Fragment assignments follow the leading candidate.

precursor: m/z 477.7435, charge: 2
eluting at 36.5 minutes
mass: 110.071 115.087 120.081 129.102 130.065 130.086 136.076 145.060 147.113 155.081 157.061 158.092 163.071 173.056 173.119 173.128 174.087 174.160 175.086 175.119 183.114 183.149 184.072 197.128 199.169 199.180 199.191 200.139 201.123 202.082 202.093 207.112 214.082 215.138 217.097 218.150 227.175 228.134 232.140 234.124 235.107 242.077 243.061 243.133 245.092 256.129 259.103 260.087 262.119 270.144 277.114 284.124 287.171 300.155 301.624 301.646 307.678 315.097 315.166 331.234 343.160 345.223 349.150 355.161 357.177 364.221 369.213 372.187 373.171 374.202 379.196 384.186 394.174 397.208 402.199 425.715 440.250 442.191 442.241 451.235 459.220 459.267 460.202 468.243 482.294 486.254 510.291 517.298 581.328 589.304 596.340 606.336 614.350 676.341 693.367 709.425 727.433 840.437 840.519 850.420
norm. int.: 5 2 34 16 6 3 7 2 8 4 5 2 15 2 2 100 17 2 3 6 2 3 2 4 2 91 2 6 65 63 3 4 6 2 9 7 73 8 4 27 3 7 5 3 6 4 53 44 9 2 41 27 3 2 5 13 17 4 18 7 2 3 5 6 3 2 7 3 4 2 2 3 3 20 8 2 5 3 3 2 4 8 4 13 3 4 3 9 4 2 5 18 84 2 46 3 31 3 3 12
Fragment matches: 120.081 [F immonium]; 158.092 [y1-NH3]; 175.119 [y1]; 232.140 [y2]; 234.124 [a2]; 245.092 [b2-NH3]; 262.119 [b2]; 345.223 [y3]; 349.150 [b3]; 442.241 [y4-NH3]; 459.267 [y4]; 589.304 [y5-NH3]; 606.336 [y5]; 676.341 [y6-NH3]; 693.367 [y6]; 840.437 [y7]
Match: NFSFNLGR (confidence 0.90)
PTMs: none
Chemical formula: C43H63N13O12
Calculated mass: 953.4719 Da
Mass error: +0.6 ppm
Bond coverage: 7 of 7
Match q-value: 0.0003

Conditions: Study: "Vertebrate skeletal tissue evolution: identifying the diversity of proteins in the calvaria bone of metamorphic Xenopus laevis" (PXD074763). Sampled organism(s): Xenopus laevis. Recorded for this sample: material: calvaria bone (frontoparietal); time: stage NF60 (metamorphic tadpole). Digestion enzyme: trypsin. Instrument = Q Exactive HF-X; fragmentation = HCD.